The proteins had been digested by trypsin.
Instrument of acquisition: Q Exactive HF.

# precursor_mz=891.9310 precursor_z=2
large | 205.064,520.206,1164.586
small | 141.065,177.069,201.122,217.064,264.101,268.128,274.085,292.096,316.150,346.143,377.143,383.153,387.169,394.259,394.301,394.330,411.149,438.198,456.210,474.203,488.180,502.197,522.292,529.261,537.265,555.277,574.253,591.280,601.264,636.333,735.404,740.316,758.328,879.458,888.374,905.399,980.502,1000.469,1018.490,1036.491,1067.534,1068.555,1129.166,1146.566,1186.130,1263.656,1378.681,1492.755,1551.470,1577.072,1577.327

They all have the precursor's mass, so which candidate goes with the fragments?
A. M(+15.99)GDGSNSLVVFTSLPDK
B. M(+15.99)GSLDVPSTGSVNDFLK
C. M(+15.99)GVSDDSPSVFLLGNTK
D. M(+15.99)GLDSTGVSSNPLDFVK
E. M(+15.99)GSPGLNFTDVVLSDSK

B, peptide M(+15.99)GSLDVPSTGSVNDFLK. b and y ions matched: 1 for A, 12 for B, 1 for C, 3 for D and 2 for E.

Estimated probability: 99%
Fragment assignments:
1164.586,y(11)
205.064,b(2)
520.206,b(5)
1146.566,y(11)-18
1263.656,y(12)
555.277,b(6)-64
636.333,y(5)
292.096,b(3)
502.197,b(5)-18
1067.534,y(10)
274.085,b(3)-18
980.502,y(9)
601.264,b(6)-18
879.458,y(8)
387.169,b(4)-18
456.210,b(5)-64
522.292,y(4)
1378.681,y(13)
141.065,b(2)-64
735.404,y(6)
377.143,int. NDF
529.261,int. PSTGSV
177.069,a(2)
264.101,a(3)
316.150,int. SLD
201.122,int. SL